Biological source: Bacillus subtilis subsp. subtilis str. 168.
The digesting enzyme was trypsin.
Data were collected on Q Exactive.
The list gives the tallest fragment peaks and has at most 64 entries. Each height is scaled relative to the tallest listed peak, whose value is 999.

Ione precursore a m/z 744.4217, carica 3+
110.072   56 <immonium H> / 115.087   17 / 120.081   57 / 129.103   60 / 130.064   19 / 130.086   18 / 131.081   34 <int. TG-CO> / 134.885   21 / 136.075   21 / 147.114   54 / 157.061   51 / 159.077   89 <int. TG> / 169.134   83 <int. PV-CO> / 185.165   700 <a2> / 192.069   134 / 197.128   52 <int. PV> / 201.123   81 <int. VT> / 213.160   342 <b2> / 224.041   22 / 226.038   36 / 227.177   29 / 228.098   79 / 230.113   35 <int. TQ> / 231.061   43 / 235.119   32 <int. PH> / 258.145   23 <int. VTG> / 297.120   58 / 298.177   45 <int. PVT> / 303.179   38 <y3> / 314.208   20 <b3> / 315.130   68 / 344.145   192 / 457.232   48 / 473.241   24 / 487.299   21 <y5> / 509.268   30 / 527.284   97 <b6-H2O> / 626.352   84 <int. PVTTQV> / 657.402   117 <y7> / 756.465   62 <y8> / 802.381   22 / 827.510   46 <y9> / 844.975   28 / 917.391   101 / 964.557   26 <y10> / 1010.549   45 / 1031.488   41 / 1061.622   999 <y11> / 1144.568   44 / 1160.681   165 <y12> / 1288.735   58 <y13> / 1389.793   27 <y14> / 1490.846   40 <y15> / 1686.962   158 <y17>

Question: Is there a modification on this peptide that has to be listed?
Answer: No, nothing to report.

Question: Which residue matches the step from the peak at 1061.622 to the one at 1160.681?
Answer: A difference of 99.059 is observed; it matches valine (V), residue mass 99.068.

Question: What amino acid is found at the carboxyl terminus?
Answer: Arginine, i.e. R.

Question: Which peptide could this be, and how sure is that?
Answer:
* IVTGSSPVTTQVPHAVGIALAGR (confidence 0.99)